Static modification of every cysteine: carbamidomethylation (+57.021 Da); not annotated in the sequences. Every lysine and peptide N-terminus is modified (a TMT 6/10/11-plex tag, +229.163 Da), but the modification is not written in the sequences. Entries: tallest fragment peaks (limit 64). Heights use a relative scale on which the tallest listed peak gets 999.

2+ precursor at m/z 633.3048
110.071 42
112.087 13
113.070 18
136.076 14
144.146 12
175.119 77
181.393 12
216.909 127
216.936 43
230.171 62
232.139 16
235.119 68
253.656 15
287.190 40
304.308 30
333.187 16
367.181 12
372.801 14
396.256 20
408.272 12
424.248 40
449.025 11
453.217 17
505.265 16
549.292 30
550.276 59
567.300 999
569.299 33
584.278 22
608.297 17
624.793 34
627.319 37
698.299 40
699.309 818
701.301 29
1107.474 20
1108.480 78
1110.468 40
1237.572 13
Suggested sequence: GHCDPHTGR
Assignment confidence: 0.99
Mods: only the fixed ones; Molecular formula: C48[13C]4H81N18[15N]O16S; Calculated monoisotopic mass: 1264.5934 Da; Error: +1.3 ppm; Organism: Rattus norvegicus; Neutral mass: 1264.595 Da; Stretches of unproven order: P5-H6
Explained peaks: 175.12: y1 +R, 232.14: y2 +G, 333.19: y3 +T, 567.30: y5 +PH, 287.19: b1 +G, 424.25: b2 +H, 584.28: b3 +C, 699.31: b4 +D, 453.22: y4-NH3, 549.29: y5-H2O, 550.28: y5-NH3, 396.26: a2, 624.79: p-NH3(2+), 235.12: int(PH), 110.07: immonium H, 112.09: immonium R-NH3, 230.17: intact tag

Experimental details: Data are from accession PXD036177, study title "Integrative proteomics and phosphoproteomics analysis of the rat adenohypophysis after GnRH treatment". Species of origin: Rattus norvegicus. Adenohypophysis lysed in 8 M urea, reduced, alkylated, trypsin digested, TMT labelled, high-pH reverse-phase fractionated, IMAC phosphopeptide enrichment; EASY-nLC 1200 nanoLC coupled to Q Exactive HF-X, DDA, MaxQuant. Experimental condition: material: adenohypophysis; multiplexed conditions: negative control and GnRH (gonadorelin) treated. For digestion, trypsin was used. Precursor fragmentation: HCD.